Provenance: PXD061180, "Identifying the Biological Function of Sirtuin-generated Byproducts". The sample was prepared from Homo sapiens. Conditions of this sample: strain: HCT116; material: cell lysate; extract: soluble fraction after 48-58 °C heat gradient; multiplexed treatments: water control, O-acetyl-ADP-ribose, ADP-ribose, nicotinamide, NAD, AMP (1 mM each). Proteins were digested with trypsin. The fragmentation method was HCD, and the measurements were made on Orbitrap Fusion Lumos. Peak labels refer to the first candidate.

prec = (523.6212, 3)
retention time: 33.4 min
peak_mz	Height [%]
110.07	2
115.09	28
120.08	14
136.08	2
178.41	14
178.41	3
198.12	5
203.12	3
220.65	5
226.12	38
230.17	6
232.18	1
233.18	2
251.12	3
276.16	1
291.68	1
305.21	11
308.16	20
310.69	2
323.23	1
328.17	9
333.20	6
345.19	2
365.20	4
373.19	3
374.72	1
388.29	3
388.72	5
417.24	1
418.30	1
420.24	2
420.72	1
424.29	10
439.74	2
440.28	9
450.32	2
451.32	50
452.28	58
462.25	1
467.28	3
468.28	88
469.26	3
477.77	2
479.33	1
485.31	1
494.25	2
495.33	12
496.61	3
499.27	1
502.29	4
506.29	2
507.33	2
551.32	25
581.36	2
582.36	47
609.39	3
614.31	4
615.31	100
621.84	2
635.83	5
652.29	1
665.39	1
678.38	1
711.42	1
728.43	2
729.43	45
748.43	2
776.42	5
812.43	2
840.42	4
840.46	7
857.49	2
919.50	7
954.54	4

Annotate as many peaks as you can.
451.32	y1
582.36	y2
291.68	y2++
729.43	y3
857.49	y4
954.54	y5
477.77	y5++
468.28	b1
615.31	b2
840.42	b4
711.42	y3-H2O
840.46	y4-NH3
469.26	y5-NH3++
551.32	b2-CH4SO
776.42	b4-CH4SO
440.28	a1
812.43	a4
502.29	parent-CH4SO+++
198.12	int(PQ-CO)
226.12	int(PQ)
373.19	int(PQF)
120.08	imm(F)
136.08	imm(Y)
305.21	cleaved tag

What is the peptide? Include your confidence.
[TMTpro]-YM[Oxidation]PQFMK[TMTpro] - 99%

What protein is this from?
Oligoribonuclease, mitochondrial (REXO2, Q9Y3B8), residues 154 to 160.

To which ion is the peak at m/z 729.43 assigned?
m/z 729.43 corresponds to y3, i.e. the last 3 residues (FMK), charge 1+.

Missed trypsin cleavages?
It has none.

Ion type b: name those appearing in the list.
b1, b2 and b4.